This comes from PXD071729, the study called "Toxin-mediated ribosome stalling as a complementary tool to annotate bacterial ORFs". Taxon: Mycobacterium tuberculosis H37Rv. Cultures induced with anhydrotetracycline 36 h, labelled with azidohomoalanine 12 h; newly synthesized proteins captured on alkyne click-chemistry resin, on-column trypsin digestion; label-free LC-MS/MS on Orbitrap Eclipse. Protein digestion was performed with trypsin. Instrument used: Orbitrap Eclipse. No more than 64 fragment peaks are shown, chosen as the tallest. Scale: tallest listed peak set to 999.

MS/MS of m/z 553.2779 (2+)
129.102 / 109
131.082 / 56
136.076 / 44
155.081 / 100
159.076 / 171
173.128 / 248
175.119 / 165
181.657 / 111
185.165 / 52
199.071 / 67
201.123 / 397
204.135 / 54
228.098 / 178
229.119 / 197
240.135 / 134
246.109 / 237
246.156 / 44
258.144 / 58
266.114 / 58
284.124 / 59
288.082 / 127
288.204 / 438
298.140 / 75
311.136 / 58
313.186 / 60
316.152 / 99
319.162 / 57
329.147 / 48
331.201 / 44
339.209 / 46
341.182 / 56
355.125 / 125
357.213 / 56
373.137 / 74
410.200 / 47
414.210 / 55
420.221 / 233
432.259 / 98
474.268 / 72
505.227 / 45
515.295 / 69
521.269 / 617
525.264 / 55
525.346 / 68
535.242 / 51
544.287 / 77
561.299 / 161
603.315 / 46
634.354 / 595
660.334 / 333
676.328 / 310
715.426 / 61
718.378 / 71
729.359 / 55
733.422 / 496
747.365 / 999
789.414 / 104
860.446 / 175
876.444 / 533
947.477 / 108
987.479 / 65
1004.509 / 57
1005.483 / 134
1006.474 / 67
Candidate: TGSISGEADLR [99%]
Modifications: none
Formula: C44H76N14O19
Theoretical neutral mass: 1104.5411 Da
Mass error: +0.1 ppm
Cleavages seen: 9 of 10
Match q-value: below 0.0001
Protein: Phenolphthiocerol/phthiocerol polyketide synthase subunit A (ppsA, P9WQE7)
Position in protein: 2-12
Residues the ladder does not order: A8-D9
Ions assigned:
ion	m/z
a2	131.082
b2	159.076
y1	175.119
b3-H2O	228.098
int GSI-H2O	240.135
b3	246.109
int GSI	258.144
y2	288.204
b4-H2O	341.182
int GEAD	373.137
y4	474.268
y5	603.315
y6	660.334
y7-H2O	729.359
y7	747.365
y8	860.446
y9	947.477
y10-NH3	987.479
y10	1004.509
Further peaks fit a co-eluting peptide: VESIDESVAR/2 at m/z 552.78, with b2 229.119, y2 246.156, b3 316.152, y4 432.259, y5 561.299, y6 676.328, y7 789.414, y8 876.444, y9 1005.483